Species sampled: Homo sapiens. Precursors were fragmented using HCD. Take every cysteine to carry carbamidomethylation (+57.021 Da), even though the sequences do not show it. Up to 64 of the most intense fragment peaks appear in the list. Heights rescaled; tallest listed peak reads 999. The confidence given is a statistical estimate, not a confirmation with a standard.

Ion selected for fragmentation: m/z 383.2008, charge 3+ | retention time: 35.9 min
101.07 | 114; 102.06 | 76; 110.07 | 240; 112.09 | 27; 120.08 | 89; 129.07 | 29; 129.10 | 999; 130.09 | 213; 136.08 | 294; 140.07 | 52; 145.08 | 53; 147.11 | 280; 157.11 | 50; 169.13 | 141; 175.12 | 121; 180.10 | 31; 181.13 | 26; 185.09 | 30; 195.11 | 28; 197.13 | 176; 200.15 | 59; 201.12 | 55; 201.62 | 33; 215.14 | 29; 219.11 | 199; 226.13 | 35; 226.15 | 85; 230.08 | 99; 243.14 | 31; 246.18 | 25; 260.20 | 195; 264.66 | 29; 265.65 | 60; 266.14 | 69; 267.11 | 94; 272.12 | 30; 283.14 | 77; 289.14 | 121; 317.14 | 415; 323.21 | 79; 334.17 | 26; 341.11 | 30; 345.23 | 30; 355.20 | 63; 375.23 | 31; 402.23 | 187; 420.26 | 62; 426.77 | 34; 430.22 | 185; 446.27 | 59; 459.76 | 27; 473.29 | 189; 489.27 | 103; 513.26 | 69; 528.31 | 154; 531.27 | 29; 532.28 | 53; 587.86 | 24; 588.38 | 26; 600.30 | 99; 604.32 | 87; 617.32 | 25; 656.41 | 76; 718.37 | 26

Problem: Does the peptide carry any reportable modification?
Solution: No, there is none to report.

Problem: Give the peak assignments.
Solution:
101.07 imm. Q
112.09 imm. R-NH3
129.10 y1-H2O
130.09 y1-NH3
147.11 y1
260.20 y2
266.14 b4^2
289.14 a2
317.14 b2
402.23 a3
430.22 b3
489.27 y4
513.26 b4-H2O
531.27 b4
600.30 y5-NH3
617.32 y5
718.37 y6

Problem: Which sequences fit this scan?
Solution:
* RCLTQNDLK (prob. 99%)

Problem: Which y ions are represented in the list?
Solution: y1, y2, y4, y5 and y6.

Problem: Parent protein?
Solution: Rho-associated protein kinase 2 (ROCK2, O75116), residues 803 to 811.

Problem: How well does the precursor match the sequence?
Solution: The calculated m/z comes out at 383.2011, for an error of -0.8 ppm.

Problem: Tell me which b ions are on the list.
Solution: b2, b3 and b4.